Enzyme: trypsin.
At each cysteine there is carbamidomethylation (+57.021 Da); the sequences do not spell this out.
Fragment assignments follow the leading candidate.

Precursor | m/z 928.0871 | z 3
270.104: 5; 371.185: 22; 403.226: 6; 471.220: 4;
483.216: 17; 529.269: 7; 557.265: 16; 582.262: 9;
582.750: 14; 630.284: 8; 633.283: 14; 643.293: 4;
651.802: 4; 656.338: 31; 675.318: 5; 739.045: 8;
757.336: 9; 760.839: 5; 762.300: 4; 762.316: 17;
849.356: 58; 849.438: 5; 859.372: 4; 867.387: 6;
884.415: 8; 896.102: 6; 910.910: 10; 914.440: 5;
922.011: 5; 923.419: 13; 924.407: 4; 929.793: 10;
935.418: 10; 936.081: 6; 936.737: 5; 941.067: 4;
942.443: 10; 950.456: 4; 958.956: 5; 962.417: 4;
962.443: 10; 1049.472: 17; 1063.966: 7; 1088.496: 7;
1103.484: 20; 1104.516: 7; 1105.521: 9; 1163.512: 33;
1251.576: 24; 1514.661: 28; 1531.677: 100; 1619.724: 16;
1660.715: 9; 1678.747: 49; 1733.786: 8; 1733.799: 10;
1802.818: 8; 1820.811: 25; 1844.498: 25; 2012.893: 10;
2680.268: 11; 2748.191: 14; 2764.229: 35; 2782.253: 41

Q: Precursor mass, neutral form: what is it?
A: Multiplying (m/z − 1.00728) by 3 gives a neutral mass of 2781.239 Da.

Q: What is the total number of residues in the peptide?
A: 25 residues.

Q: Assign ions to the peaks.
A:
403.226  y4
633.283  y6 +DD
762.316  y7 +E
849.356  y8 +S
962.443  y9 +L
1049.472  y10 +S
1163.512  y11 +N
582.262  y11++
1531.677  y15
1678.747  y16 +F
2012.893  y19 +NGY
1063.966  y20++ +N
557.265  b4
656.338  b5 +V
884.415  b7 +NN
1104.516  b9 +GY
1251.576  b10 +F
1619.724  b14
1733.786  b15 +N
1820.811  b16 +S
651.802  y13-NH3++
1514.661  y15-NH3
757.336  y15-H2O++
1660.715  y16-H2O
867.387  b7-NH3
923.419  b8-H2O
924.407  b8-NH3
1802.818  b16-H2O
2782.253  p
483.216  int PDGVN
1105.521  b9 isotope

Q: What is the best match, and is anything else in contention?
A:
1) IQEWVNNGYFPDGVNSLSEDDGQAK, almost certain

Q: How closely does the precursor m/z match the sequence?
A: The computed m/z is 928.0912; the error is therefore -4.4 ppm.

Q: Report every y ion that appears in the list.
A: y4, y6, y7, y8, y9, y10, y11, y15, y16, y19 and y20.

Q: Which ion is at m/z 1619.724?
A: m/z 1619.724 corresponds to b14, i.e. the first 14 residues (IQEWVNNGYFPDGV), charge 1+.

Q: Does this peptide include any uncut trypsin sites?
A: It has none.